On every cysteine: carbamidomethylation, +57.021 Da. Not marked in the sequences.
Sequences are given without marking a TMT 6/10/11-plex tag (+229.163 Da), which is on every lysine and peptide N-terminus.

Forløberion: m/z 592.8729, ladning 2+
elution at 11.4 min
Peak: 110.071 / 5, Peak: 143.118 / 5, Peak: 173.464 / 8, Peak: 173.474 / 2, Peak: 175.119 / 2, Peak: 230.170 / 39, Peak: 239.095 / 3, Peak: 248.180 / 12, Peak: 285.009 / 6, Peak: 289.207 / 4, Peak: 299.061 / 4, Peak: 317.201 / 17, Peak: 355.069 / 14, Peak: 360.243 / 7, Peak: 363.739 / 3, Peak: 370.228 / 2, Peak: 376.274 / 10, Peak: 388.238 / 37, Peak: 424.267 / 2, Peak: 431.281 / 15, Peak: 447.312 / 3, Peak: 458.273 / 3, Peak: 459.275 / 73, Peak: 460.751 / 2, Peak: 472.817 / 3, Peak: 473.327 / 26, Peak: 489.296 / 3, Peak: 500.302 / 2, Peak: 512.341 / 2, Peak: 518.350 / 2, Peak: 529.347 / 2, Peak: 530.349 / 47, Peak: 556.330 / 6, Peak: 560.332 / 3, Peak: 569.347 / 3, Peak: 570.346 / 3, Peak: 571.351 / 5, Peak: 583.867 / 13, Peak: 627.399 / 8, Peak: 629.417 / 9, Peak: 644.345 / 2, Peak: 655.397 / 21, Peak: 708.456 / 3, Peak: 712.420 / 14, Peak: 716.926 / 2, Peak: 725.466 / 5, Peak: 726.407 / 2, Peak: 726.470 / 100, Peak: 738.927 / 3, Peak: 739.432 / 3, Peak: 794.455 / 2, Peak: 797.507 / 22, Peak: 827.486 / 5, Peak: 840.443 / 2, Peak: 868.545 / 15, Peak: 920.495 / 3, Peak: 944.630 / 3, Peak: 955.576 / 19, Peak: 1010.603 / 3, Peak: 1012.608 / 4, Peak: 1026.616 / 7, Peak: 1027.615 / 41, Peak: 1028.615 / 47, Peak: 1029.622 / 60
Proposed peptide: SAAPVGPK 0.99
Calculated monoisotopic mass: 1183.7331 Da
Mass error: -1.5 ppm
Share of listed intensity explained: 61%
Bonds covered: 7 of 7
Source protein: TOG domain-containing protein (CTHT_0020330, G0S3A7)
Taxon: Chaetomium thermophilum
Measured neutral mass: 1183.731 Da
Residues the ladder does not order: none
Marked peaks:
Peak: 110.071 / 5 ?, Peak: 143.118 / 5 ?, Peak: 173.464 / 8 ?, Peak: 173.474 / 2 ?, Peak: 175.119 / 2 ?, Peak: 230.170 / 39 tag ion, Peak: 239.095 / 3 ?, Peak: 248.180 / 12 ?, Peak: 285.009 / 6 ?, Peak: 289.207 / 4 a(1), Peak: 299.061 / 4 ?, Peak: 317.201 / 17 b(1), Peak: 355.069 / 14 ?, Peak: 360.243 / 7 a(2), Peak: 363.739 / 3 y(5)^2, Peak: 370.228 / 2 b(2)-18, Peak: 376.274 / 10 y(1), Peak: 388.238 / 37 b(2), Peak: 424.267 / 2 ?, Peak: 431.281 / 15 a(3), Peak: 447.312 / 3 ?, Peak: 458.273 / 3 ?, Peak: 459.275 / 73 b(3), Peak: 460.751 / 2 ?, Peak: 472.817 / 3 ?, Peak: 473.327 / 26 y(2), Peak: 489.296 / 3 ?, Peak: 500.302 / 2 ?, Peak: 512.341 / 2 y(3)-18, Peak: 518.350 / 2 ?, Peak: 529.347 / 2 ?, Peak: 530.349 / 47 y(3), Peak: 556.330 / 6 b(4), Peak: 560.332 / 3 ?, Peak: 569.347 / 3 ?, Peak: 570.346 / 3 ?, Peak: 571.351 / 5 ?, Peak: 583.867 / 13 parent-18^2, Peak: 627.399 / 8 a(5), Peak: 629.417 / 9 y(4), Peak: 644.345 / 2 ?, Peak: 655.397 / 21 b(5), Peak: 708.456 / 3 ?, Peak: 712.420 / 14 b(6), Peak: 716.926 / 2 ?, Peak: 725.466 / 5 ?, Peak: 726.407 / 2 ?, Peak: 726.470 / 100 y(5), Peak: 738.927 / 3 ?, Peak: 739.432 / 3 ?, Peak: 794.455 / 2 ?, Peak: 797.507 / 22 y(6), Peak: 827.486 / 5 ?, Peak: 840.443 / 2 ?, Peak: 868.545 / 15 y(7), Peak: 920.495 / 3 ?, Peak: 944.630 / 3 ?, Peak: 955.576 / 19 ?, Peak: 1010.603 / 3 ?, Peak: 1012.608 / 4 ?, Peak: 1026.616 / 7 ?, Peak: 1027.615 / 41 ?, Peak: 1028.615 / 47 ?, Peak: 1029.622 / 60 ?

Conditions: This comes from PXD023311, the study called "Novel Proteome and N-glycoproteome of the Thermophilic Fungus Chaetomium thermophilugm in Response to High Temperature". Taxonomy: Thermochaetoides thermophila. The sample: strain: CGMCC 3.17990; material: mycelium; medium: CCM medium; time: 3 days growth; temperature: 30, 50 and 55 °C mixed in one TMT set; fraction: 13. The protease here was trypsin. Which instrument and fragmentation? Q Exactive Plus and HCD.